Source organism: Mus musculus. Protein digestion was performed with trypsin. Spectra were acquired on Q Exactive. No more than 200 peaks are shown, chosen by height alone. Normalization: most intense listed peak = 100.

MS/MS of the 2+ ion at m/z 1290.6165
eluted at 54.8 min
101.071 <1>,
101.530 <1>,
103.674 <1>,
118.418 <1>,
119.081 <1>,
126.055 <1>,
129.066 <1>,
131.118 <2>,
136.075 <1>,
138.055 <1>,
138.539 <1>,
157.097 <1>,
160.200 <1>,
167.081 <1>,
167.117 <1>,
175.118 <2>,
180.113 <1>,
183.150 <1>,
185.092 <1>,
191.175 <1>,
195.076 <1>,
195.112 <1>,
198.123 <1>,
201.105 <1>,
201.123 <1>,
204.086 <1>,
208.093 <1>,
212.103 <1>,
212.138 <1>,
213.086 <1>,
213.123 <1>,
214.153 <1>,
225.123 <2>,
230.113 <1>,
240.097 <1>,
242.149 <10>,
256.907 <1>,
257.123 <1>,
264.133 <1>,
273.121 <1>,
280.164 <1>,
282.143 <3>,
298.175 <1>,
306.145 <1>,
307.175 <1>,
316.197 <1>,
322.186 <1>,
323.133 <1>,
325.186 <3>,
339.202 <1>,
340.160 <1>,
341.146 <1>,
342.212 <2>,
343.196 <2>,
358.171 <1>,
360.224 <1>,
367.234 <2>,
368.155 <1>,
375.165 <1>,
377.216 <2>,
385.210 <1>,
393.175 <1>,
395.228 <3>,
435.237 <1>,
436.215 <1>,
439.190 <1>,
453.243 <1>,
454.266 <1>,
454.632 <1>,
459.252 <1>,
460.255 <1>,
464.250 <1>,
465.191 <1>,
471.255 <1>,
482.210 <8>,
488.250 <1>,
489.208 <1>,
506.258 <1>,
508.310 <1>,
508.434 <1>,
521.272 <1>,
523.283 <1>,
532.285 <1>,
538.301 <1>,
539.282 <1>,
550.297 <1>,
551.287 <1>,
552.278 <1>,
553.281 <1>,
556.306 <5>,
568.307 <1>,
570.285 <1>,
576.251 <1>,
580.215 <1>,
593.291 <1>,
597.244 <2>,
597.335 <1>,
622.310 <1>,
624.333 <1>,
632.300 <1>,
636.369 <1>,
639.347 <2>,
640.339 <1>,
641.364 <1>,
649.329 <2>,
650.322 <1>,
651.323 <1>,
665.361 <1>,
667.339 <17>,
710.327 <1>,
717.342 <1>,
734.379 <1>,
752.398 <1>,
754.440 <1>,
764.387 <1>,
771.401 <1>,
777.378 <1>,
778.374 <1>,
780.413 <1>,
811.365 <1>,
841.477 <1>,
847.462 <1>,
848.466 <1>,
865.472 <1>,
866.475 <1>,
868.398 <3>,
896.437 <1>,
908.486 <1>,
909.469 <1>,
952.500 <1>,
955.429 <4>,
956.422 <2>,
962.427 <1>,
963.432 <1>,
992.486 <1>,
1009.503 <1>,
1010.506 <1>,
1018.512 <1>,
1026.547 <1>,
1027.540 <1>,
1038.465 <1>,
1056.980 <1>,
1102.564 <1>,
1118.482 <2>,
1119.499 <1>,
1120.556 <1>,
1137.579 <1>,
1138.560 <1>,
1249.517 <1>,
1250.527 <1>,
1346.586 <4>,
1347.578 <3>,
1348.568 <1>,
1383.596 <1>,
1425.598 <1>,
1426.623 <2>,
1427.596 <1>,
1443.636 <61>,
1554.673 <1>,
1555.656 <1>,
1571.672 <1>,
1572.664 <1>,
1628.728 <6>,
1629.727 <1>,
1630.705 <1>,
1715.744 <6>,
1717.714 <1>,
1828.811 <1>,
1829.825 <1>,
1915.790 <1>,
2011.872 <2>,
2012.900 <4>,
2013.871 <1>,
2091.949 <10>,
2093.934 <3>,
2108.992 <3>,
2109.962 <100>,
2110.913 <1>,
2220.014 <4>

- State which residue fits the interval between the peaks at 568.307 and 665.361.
  For a gap of 97.054, the match is proline (P), with residue mass 97.053.

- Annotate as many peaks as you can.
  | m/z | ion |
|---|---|
| 175.118 | y1 |
| 322.186 | y2 |
| 482.210 | y3 |
| 597.244 | y4 |
| 710.327 | y5 |
| 811.365 | y6 |
| 868.398 | y7 |
| 955.429 | y8 |
| 1118.482 | y9 |
| 1249.517 | y10 |
| 1346.586 | y11 |
| 1443.636 | y12 |
| 1571.672 | y13 |
| 1628.728 | y14 |
| 1715.744 | y15 |
| 1828.811 | y16 |
| 2012.900 | y18 |
| 2109.962 | y19 |
| 1119.499 | y20^2+ |
| 242.149 | b2 |
| 343.196 | b3 |
| 471.255 | b4 |
| 568.307 | b5 |
| 665.361 | b6 |
| 752.398 | b7 |
| 865.472 | b8 |
| 952.500 | b9 |
| 1137.579 | b11 |
| 465.191 | y3-NH3 |
| 580.215 | y4-NH3 |
| 1425.598 | y12-H2O |
| 1426.623 | y12-NH3 |
| 1554.673 | y13-NH3 |
| 2091.949 | y19-H2O |
| 2220.014 | y20-H2O |
| 225.123 | b2-NH3 |
| 325.186 | b3-H2O |
| 453.243 | b4-H2O |
| 550.297 | b5-H2O |
| 551.287 | b5-NH3 |
| 734.379 | b7-H2O |
| 847.462 | b8-H2O |
| 992.486 | b10-NH3 |
| 1120.556 | b11-NH3 |
| 214.153 | a2 |
| 157.097 | PS-CO internal |
| 167.081 | PS-H2O internal |
| 167.117 | PP-CO internal |
| 185.092 | PS internal |
| 195.112 | PP internal |
| 201.123 | SL internal |
| 212.103 | QT-H2O internal |
| 230.113 | QT internal |
| 264.133 | PPS-H2O internal |
| 273.121 | SGQ internal |
| 280.164 | PSL-H2O internal |
| 282.143 | PPS internal |
| 298.175 | PSL internal |
| 340.160 | QTQ-H2O internal |
| 358.171 | QTQ internal |
| 385.210 | PSLS internal |
| 395.228 | PPSL internal |
| 539.282 | PPSLSG internal |
| 570.285 | PSLSGQ internal |
| 101.071 | immonium Q |
| 136.075 | immonium Y |
| 848.466 | b8-H2O isotope |
| 866.475 | b8 isotope |
| 1250.527 | y10 isotope |
| 1572.664 | y13 isotope |
| 1629.727 | y14 isotope |
| 1829.825 | y16 isotope |

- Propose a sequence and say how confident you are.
  LQTQPPSLSGQPPMYSGTLDC[Carbamidomethyl]FR
Match confidence: confident

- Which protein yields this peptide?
  Mitochondrial carnitine/acylcarnitine carrier protein (Slc25a20, Q9Z2Z6), residues 38 to 60.

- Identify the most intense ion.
  mz=2109.962; ion=y19; description=the last 19 residues (PPSLSGQPPMYSGTLDCFR), charge 1+

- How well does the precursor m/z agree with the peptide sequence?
  The m/z calculates to 1290.6147, so the error is +1.4 ppm.

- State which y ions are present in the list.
  y1, y2, y3, y4, y5, y6, y7, y8, y9, y10, y11, y12, y13, y14, y15, y16, y18, y19 and y20.